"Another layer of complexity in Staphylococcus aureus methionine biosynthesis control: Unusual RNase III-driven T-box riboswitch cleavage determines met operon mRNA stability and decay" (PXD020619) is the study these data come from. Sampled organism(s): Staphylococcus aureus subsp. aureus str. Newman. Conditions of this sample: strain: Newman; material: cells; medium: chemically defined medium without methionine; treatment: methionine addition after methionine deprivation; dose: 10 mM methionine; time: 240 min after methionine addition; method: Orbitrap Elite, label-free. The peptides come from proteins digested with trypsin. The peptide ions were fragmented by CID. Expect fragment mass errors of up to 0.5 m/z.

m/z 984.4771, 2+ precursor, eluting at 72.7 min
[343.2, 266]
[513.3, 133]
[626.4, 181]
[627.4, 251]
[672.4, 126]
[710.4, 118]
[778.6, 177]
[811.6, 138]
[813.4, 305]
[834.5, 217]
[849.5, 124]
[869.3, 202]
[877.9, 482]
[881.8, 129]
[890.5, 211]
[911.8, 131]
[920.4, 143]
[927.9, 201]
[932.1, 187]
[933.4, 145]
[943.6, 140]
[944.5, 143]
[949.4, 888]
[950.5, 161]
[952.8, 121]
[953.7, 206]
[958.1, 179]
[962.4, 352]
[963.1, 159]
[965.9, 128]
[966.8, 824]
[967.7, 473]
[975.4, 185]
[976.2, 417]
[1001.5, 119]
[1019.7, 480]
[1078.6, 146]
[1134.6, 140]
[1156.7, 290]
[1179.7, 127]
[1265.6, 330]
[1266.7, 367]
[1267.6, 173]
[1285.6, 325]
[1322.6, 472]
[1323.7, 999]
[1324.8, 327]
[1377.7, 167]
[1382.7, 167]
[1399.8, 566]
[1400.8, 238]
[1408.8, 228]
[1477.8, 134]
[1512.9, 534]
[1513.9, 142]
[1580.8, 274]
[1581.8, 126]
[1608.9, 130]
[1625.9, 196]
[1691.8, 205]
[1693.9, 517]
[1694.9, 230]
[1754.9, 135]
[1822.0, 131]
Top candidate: NVEILNEDETTQTALQK, carrying a sodium ion in place of a proton (+21.982 Da) at an undetermined site (strong, 90%)
Protein's organism: Staphylococcus aureus
Annotated peaks: 890.5 is y8, 1019.7 is y9, 1134.6 is y10, 1285.6 is y11, 1399.8 is y12, 1512.9 is y13, 1625.9 is y14, 813.4 is y14^2+, 1754.9 is y15, 877.9 is y15^2+, 343.2 is b3, 834.5 is b7, 949.4 is b8, 1078.6 is b9, 1179.7 is b10, 1408.8 is b12, 1580.8 is b14, 1693.9 is b15, 1822.0 is b16, 1001.5 is y9-H2O, 1382.7 is y12-NH3, 1608.9 is y14-NH3, 975.4 is p-H2O^2+, 950.5 is b8 isotope, 1400.8 is y12 isotope, 1513.9 is y13 isotope, 1581.8 is b14 isotope, 1694.9 is b15 isotope